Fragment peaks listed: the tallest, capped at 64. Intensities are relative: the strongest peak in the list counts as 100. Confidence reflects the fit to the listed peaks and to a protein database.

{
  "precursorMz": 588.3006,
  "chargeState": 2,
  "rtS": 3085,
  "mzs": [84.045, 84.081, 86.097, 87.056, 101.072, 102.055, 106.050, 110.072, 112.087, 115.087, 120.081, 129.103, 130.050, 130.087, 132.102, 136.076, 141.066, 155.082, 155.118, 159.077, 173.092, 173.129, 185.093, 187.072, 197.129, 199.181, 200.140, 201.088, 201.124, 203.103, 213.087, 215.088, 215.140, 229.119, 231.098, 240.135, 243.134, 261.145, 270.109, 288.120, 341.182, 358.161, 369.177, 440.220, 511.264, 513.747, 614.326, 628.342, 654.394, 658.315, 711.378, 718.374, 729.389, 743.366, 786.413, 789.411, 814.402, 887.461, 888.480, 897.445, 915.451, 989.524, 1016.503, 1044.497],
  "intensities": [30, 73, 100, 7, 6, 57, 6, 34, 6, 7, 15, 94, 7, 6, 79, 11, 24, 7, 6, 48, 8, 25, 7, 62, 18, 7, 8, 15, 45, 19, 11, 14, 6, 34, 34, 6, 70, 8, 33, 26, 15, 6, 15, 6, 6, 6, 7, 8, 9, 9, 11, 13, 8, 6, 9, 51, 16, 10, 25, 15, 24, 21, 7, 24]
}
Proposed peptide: GETVAREATEL (0.99)
Mods: none
Formula: C48H82N14O20
Error: +3.1 ppm
Share of listed intensity explained: 66%
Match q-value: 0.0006
Source protein: RCC1 domain-containing protein 1 (RCCD1, A6NED2)
Assigned peaks: 84.045 immonium E-H2O | 86.097 immonium L/I | 102.055 immonium E | 112.087 immonium R-NH3 | 132.102 y1 | 155.082 internal-AT-H2O | 159.077 a2 | 173.092 internal-AT | 173.129 internal-TV-CO | 187.072 b2 | 201.088 internal-EA | 201.124 internal-TV | 203.103 internal-ET-CO | 213.087 internal-ET-H2O | 231.098 internal-ET | 243.134 y2-H2O | 261.145 y2 | 270.109 b3-H2O | 288.120 b3 | 369.177 b4-H2O | 513.747 b10-H2O^2 | 614.326 b6 | 718.374 y6 | 743.366 b7 | 786.413 a8 | 789.411 y7 | 814.402 b8 | 887.461 a9 | 888.480 y8 | 897.445 b9-H2O | 915.451 b9 | 989.524 y9 | 1016.503 a10 | 1044.497 b10

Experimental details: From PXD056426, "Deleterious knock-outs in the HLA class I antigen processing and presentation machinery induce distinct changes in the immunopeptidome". Organism: Homo sapiens. Conditions of this sample: strain: HAP1; material: cultured cells; extract: HLA class I immunopeptides (W6/32 immunoprecipitation). The peptides were not produced by a protease digestion step. Instrument = Q Exactive HF; fragmentation = HCD.